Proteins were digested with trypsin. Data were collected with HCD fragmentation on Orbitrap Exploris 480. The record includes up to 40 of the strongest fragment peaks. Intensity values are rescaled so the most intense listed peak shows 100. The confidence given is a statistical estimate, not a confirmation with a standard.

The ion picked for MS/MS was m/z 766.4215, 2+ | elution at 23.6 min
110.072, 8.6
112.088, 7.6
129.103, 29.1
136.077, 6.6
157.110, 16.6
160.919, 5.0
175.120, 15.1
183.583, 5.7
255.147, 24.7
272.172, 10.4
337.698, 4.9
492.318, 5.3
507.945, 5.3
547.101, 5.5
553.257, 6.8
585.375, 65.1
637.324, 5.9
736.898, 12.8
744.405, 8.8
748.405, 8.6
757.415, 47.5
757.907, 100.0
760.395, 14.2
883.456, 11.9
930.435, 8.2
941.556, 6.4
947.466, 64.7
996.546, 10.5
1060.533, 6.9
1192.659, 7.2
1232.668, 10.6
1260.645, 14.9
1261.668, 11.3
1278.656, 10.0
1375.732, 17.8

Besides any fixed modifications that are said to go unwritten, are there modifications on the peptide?
No, none.

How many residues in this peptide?
Its length is 13 residues.

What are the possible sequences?
RPSYSLQDITVPR (high, 99%)

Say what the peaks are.
immonium R-NH3 = 112.088; immonium Y = 136.077; y1-H2O = 157.110; y1 = 175.120; y2-NH3 = 255.147; y2 = 272.172; y5 = 585.375; parent-H2O++ = 757.415; parent-NH3++ = 757.907; b8-NH3 = 930.435; y8 = 941.556; b8 = 947.466; b9 = 1060.533; a11 = 1232.668; b11 = 1260.645; y11-NH3 = 1261.668; y11 = 1278.656; y12 = 1375.732

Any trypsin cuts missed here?
It has none.

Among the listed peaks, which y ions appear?
y1, y2, y5, y8, y11 and y12.

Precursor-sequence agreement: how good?
We calculate m/z 766.4150, so the error is +8.5 ppm.